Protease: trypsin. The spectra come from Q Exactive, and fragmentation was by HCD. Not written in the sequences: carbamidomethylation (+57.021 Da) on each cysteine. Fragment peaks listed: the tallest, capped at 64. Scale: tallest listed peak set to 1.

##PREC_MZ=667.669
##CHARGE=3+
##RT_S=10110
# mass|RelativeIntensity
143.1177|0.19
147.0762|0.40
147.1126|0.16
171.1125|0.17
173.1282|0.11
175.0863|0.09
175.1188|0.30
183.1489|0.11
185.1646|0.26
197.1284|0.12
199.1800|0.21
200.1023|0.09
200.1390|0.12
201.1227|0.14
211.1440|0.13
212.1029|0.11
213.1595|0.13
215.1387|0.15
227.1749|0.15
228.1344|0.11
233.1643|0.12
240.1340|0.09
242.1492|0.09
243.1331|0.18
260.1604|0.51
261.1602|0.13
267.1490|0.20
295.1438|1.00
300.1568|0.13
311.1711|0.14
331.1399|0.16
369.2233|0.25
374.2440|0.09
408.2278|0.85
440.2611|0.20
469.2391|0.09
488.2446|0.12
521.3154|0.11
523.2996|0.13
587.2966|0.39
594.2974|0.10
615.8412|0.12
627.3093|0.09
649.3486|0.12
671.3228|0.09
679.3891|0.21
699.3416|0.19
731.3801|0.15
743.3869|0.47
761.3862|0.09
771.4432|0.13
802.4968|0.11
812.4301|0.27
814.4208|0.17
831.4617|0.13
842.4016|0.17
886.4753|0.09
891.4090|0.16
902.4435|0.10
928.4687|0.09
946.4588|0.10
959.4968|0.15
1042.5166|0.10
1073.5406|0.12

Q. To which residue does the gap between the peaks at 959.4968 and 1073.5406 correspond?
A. The difference is 114.0438, which corresponds to asparagine (N), residue mass 114.0429.

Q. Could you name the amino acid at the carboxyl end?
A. R (arginine).

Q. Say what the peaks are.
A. 175.12 = y(1)+, 228.13 = int AGV, 369.22 = y(3)+, 374.24 = int LLF, 440.26 = y(4)+, 523.30 = y(5)-CH4SO+, 587.30 = y(5)+, 594.30 = b(10)++, 679.39 = y(7)-CH4SO+, 699.34 = b(6)+, 743.39 = y(7)+, 812.43 = b(7)+, 814.42 = y(8)+, 928.47 = y(9)+, 959.50 = b(8)+, 1042.52 = y(10)+, 1073.54 = b(9)+

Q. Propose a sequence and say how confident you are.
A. YGHLDLLFNNAGVM(ox)APPR
Reliability: confident, 99%